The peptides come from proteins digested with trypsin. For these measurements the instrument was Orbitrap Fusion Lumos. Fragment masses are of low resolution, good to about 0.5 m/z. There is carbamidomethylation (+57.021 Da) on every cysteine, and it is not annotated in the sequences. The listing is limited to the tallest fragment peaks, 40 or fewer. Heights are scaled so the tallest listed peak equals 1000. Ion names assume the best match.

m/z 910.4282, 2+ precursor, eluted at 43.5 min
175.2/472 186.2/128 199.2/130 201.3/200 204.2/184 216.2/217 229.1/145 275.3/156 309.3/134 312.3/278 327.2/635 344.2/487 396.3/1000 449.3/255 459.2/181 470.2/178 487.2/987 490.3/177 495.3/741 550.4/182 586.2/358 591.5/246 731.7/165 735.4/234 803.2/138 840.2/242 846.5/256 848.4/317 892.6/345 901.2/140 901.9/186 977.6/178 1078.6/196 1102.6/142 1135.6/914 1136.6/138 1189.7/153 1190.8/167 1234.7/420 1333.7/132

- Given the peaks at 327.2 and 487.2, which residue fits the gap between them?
  The gap equals 160.0 and corresponds to cysteine (C) with carbamidomethylation, which has a residue mass of 160.0.

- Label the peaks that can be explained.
  y1 +R = 175.2; y2 +H = 312.3; y3 +H = 449.3; y4 +T = 550.4; y6 +NA = 735.4; y7 +L = 848.4; y8 +E = 977.6; y9 +T = 1078.6; y10 +G = 1135.6; y11 +V = 1234.7; y12 +V = 1333.7; y15^2 +GQC = 840.2; b2 +[+26.0157]-DG = 199.2; b3 +Q = 327.2; b4 +C = 487.2; b5 +V = 586.2; b3-18 = 309.3; b4-17 = 470.2; a4 = 459.2; y10+i = 1136.6

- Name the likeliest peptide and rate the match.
  [+26.0157]-DGQCVVGTELNATHHR
Match probability: 0.85

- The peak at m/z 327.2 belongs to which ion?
  The ion b3 accounts for m/z 327.2: the first 3 residues (DGQ), charge 1+.

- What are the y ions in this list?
  y1, y2, y3, y4, y6, y7, y8, y9, y10, y11, y12 and y15.

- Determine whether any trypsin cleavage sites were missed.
  No, none.